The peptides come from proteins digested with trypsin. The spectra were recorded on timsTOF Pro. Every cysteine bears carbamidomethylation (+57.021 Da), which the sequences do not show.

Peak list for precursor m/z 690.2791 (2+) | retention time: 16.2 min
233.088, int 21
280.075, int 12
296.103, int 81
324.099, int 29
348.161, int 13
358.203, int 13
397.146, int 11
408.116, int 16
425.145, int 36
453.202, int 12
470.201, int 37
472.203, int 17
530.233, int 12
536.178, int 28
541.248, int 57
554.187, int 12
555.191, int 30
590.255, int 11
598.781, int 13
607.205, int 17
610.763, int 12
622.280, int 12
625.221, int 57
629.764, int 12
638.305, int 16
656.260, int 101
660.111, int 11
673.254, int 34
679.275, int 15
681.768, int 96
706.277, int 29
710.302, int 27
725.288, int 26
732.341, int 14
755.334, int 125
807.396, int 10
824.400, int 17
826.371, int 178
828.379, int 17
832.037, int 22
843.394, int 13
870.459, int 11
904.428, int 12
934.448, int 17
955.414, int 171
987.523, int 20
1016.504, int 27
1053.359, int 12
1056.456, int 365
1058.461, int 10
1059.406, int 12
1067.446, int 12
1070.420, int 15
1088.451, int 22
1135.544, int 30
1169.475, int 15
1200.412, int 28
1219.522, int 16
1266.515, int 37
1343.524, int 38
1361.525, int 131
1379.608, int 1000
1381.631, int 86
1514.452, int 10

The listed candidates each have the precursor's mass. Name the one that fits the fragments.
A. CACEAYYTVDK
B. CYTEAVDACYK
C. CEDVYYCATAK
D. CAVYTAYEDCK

(B)

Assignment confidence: very strong
Marked peaks:
a2: 296.103
b2: 324.099
a3: 397.146
b3: 425.145
y3: 470.201
b4-H2O: 536.178
b4: 554.187
b5-H2O: 607.205
b5: 625.221
y5: 656.260
prec-NH3++: 681.768
b6-H2O: 706.277
y6: 755.334
y7: 826.371
y8: 955.414
y9: 1056.456
y10: 1219.522